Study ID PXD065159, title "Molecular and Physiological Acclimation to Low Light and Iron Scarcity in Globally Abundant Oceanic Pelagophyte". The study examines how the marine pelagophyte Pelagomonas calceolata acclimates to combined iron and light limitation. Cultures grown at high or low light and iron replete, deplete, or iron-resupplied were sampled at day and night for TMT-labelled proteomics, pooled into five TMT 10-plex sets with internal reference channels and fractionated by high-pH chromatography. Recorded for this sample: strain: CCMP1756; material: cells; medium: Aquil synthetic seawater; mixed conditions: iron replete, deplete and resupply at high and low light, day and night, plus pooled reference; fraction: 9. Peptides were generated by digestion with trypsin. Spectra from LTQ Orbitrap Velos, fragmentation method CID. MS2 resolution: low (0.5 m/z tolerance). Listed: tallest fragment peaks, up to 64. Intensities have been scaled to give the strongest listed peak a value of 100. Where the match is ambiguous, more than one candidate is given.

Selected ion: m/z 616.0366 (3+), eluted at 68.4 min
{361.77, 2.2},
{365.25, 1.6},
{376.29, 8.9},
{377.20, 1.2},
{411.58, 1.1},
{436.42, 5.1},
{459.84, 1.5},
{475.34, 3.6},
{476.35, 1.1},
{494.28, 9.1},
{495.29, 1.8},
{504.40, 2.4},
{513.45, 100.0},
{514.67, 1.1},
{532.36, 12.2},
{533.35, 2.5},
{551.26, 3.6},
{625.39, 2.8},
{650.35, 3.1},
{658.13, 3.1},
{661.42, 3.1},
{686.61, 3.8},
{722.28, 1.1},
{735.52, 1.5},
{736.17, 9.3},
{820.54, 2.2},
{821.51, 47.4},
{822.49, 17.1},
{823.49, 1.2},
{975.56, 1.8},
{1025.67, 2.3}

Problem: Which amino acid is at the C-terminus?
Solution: Lysine, K.

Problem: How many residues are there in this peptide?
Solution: The peptide has 13 residues.

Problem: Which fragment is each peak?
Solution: 361.77 = b4^2+, 376.29 = y1, 436.42 = y6^2+, 475.34 = y2, 476.35 = y2 isotope, 504.40 = y8-H2O^2+, 513.45 = y8^2+, 532.36 = y3, 533.35 = y3 isotope, 625.39 = b3, 658.13 = b10^2+, 661.42 = y4, 686.61 = b11^2+, 736.17 = b12^2+, 821.51 = b5, 822.49 = b5 isotope, 975.56 = b7, 1025.67 = y8

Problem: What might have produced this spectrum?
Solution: (+229.16)-FTFPVPGPLEGVK(+229.16)
Reliability: 99%

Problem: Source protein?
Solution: ABC transporter domain-containing protein (PECAL_6P13960, A0A8J2X444), residues 339 to 351.

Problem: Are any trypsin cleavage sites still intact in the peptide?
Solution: No missed cleavages.

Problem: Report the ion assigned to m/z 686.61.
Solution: You are looking at b11^2+ at m/z 686.61, which corresponds to the first 11 residues (FTFPVPGPLEG), charge 2+.